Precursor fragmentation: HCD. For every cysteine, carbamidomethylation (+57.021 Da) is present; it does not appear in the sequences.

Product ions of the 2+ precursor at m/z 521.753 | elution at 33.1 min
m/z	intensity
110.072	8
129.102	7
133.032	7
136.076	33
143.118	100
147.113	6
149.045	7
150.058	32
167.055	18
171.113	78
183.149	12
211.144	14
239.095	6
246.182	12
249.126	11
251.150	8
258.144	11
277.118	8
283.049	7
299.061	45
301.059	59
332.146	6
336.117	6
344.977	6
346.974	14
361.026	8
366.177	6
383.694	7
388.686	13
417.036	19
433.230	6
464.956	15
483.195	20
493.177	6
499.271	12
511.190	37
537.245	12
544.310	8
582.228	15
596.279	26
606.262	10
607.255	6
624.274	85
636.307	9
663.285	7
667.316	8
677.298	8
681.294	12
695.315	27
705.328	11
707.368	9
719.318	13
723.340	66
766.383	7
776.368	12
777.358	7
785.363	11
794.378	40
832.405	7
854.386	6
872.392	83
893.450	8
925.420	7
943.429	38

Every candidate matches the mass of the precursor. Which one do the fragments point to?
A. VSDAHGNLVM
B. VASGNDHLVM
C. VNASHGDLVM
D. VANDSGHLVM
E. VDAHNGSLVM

B: VASGNDHLVM. Matched ions (b and y): 6 for A, 11 for B, 6 for C, 9 for D and 7 for E.

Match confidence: 99%
Ion assignments:
110.072 imm. H
143.118 a2
150.058 y1
171.113 b2
249.126 y2
251.150 int HL
258.144 b3
332.146 b7-H2O^2
366.177 int DHL
388.686 b8-H2O^2
499.271 y4
663.285 b7-H2O
681.294 b7
766.383 a8
776.368 b8-H2O
777.358 b8-NH3
785.363 y7
794.378 b8
854.386 y8-H2O
872.392 y8
893.450 b9
925.420 y9-H2O
943.429 y9